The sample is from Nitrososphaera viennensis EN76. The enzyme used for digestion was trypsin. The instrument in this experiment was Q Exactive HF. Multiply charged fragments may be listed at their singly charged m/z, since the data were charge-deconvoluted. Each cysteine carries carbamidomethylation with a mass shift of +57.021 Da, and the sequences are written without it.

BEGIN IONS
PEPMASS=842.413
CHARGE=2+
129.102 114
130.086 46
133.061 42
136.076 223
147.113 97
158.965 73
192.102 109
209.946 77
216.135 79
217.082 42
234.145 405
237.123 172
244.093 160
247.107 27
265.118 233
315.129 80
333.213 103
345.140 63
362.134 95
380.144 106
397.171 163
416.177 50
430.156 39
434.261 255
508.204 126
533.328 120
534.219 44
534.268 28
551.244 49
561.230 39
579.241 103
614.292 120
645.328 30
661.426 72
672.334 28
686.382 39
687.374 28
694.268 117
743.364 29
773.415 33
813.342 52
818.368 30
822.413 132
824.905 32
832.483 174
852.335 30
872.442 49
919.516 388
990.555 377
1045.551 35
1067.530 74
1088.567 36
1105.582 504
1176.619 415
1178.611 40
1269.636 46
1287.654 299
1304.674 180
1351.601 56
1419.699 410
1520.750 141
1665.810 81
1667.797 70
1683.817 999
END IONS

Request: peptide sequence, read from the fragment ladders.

The 2+ precursor ion, m/z 842.413, has neutral mass 1682.811 Da.

We read the y series from the C-terminus, starting from water plus a proton (19.018):
y1 147.113: +128.095 = K
y2 234.145: +87.032 = S
y3 333.213: +99.068 = V
y4 434.261: +101.048 = T
y5 533.328: +99.067 = V
y6 661.426: +128.098 = K
y8 832.483: +171.057 = perhaps G + N (order unknown)
y9 919.516: +87.033 = S
y10 990.555: +71.039 = A
y11 1105.582: +115.027 = D
y12 1176.619: +71.037 = A
y13 1304.674: +128.055 = Q
y14 1419.699: +115.025 = D
y15 1520.750: +101.051 = T
Whole peptide (MH+) minus the last y ion: 163.07 = Y

Series: b; read from: N-terminus; start: a proton (1.007):
b2 265.118: +264.111 = perhaps T + Y (order unknown)
b3 380.144: +115.026 = D
b4 508.204: +128.060 = Q
b5 579.241: +71.037 = A
b6 694.268: +115.027 = D
b8 852.335: +158.067 = perhaps A + S, or G + T (order unknown)
b? 1351.601: +499.266 = an unread stretch
From the final b ion to the whole peptide (MH+ minus water): 314.21 = an unread stretch

That gives YTDQADAS(171.057 Da)KVTVSK; these steps do not settle the rest.

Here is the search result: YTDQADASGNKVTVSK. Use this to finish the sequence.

The gap of 171.057 is GN, calculated 171.064.
The whole peptide comes to 1682.811 Da, against 1682.811 measured.

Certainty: confident
Interpreted peaks:
147.113 y(1)
234.145 y(2)
333.213 y(3)
434.261 y(4)
533.328 y(5)
661.426 y(6)
832.483 y(8)
919.516 y(9)
990.555 y(10)
1105.582 y(11)
1176.619 y(12)
1304.674 y(13)
1419.699 y(14)
1520.750 y(15)
265.118 b(2)
380.144 b(3)
508.204 b(4)
579.241 b(5)
694.268 b(6)
852.335 b(8)
1351.601 b(13)
129.102 y(1)-H2O
130.086 y(1)-NH3
216.135 y(2)-H2O
1088.567 y(11)-NH3
1287.654 y(13)-NH3
247.107 b(2)-H2O
362.134 b(3)-H2O
561.230 b(5)-H2O
237.123 a(2)
551.244 a(5)
1683.817 p
217.082 int(TD)
244.093 int(DQ)
315.129 int(DQA)
345.140 int(TDQ)
416.177 int(TDQA)
430.156 int(DQAD)
136.076 imm Y